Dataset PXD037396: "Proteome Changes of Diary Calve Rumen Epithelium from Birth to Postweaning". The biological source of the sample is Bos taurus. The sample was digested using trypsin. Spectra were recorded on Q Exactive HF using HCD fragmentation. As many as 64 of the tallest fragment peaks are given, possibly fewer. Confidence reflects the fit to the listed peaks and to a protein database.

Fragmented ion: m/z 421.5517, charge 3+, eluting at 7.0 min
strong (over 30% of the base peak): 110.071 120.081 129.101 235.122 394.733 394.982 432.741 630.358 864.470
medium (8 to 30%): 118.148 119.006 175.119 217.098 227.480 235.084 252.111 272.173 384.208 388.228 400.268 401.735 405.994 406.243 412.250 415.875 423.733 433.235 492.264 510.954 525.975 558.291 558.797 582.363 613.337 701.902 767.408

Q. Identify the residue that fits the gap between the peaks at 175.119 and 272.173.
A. The difference is 97.054, which corresponds to proline (P), residue mass 97.053.

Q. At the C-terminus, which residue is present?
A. Arginine, symbol R.

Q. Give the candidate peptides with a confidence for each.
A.
1. FNHPHTEKPR, probability 0.99

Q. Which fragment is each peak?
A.
| m/z | ion |
|---|---|
| 120.081 | imm(F) |
| 110.071 | imm(H) |
| 432.741 | y7^2 |
| 630.358 | y5 |
| 864.470 | y7 |
| 272.173 | y2 |
| 175.119 | y1 |
| 767.408 | y6 |
| 492.264 | y8-18^2 |
| 252.111 | int NH |
| 415.875 | p-17^3 |
| 613.337 | y5-17 |
| 558.797 | y9^2 iso1 |
| 384.208 | y6^2 |
| 558.291 | y9^2 |
| 400.268 | y3 |
| 423.733 | y7-18^2 |

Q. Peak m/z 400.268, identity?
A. Assignment for m/z 400.268: y3, i.e. the last 3 residues (KPR), charge 1+.